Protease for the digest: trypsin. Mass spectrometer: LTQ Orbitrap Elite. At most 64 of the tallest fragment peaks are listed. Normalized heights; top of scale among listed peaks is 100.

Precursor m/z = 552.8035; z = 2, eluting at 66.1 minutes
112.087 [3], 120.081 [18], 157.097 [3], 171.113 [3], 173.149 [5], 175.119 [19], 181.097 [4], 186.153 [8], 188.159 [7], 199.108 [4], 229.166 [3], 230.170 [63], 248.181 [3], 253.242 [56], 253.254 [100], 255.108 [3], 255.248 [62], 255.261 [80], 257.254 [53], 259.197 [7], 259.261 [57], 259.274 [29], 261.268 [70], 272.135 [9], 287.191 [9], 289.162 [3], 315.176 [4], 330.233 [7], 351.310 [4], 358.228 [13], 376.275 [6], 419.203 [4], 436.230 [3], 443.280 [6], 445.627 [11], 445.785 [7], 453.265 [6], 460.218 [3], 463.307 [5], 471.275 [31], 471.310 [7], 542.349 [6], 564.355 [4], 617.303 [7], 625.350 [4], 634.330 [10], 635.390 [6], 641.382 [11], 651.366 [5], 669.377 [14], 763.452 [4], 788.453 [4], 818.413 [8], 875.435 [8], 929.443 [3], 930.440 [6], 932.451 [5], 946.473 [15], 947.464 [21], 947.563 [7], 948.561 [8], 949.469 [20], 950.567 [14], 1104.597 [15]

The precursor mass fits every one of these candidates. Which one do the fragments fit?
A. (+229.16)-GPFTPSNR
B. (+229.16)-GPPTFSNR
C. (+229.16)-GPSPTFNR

Answer C: (+229.16)-GPSPTFNR. The matched b and y ions number 4 for A, 4 for B and 8 for C.

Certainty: high, 99%
Fragment ions: imm R-NH3 at 112.087; imm F at 120.081; y1 at 175.119; intact tag at 230.170; a1 at 259.197; y2-NH3 at 272.135; b1 at 287.191; y2 at 289.162; y3-NH3 at 419.203; y3 at 436.230; a3 at 443.280; b3-H2O at 453.265; b3 at 471.275; y5-NH3 at 617.303; y5 at 634.330; a5 at 641.382; b5-H2O at 651.366; b5 at 669.377; y7 at 818.413; prec at 1104.597